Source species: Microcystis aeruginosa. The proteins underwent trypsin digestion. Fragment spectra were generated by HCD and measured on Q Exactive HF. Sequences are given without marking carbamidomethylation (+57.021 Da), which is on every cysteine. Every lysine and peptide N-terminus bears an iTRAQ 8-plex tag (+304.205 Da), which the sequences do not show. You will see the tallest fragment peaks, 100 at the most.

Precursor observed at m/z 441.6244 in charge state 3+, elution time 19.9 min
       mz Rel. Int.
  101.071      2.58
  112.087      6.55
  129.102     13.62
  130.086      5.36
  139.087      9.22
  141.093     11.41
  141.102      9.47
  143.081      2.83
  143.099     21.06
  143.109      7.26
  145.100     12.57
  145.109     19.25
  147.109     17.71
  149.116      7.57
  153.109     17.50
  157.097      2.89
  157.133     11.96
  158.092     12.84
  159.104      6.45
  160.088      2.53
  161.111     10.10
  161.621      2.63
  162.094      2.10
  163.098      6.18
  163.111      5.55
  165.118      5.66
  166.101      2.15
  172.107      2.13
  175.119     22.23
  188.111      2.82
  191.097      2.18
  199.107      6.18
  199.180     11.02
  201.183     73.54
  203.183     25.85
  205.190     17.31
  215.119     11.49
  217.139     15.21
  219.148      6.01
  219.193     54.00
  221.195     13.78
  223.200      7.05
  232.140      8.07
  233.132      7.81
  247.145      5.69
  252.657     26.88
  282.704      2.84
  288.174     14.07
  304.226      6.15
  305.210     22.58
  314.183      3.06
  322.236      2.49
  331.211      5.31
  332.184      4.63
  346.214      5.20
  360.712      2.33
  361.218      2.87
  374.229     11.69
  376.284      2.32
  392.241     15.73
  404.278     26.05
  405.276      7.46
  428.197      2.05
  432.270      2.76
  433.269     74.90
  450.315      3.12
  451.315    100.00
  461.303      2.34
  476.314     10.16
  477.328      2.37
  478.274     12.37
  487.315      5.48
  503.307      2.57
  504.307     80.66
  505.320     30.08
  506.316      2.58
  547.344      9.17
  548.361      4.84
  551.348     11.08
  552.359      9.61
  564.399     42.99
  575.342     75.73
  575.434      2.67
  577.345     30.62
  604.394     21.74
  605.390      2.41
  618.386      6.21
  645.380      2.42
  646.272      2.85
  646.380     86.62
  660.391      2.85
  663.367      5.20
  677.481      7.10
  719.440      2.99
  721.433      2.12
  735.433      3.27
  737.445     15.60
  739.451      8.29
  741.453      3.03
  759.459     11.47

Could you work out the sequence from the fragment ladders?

The precursor appears at m/z 441.6244 with charge 3+; its neutral mass is 1321.851 Da.

y series, C-terminal end first, starting from the mass of water plus a proton (19.018):
y1 451.315: +432.297 = K(+304.21)
y2 564.399: +113.084 = L/I
y3 677.481: +113.082 = L/I
Gap between the last y ion and the whole peptide (MH+): 645.38 = unidentified residues

We read the b series from the N-terminus, starting from a proton (1.007):
b1 433.269: +432.262 = Q with the terminal +304.21
b2 504.307: +71.038 = A
b3 575.342: +71.035 = A
b4 646.380: +71.038 = A
b5 759.459: +113.079 = L/I
MH+ minus water minus the last b ion: 545.39 = a gap consistent with K(+304.21) + L/I

We match the spectrum to QAAAIIK, calculated mass 1321.854 Da. These steps cannot tell L from I.

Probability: 99%
Identified fragments:
imm Q: 101.071
y_2++: 282.704
intact tag: 305.210
a_1+: 405.276
b_1+: 433.269
y_1+: 451.315
a_2+: 476.314
b_2+: 504.307
a_3+: 547.344
y_2+: 564.399
b_3+: 575.342
a_4+: 618.386
b_4+: 646.380
y_3+: 677.481
b_5-H2O+: 741.453
b_5+: 759.459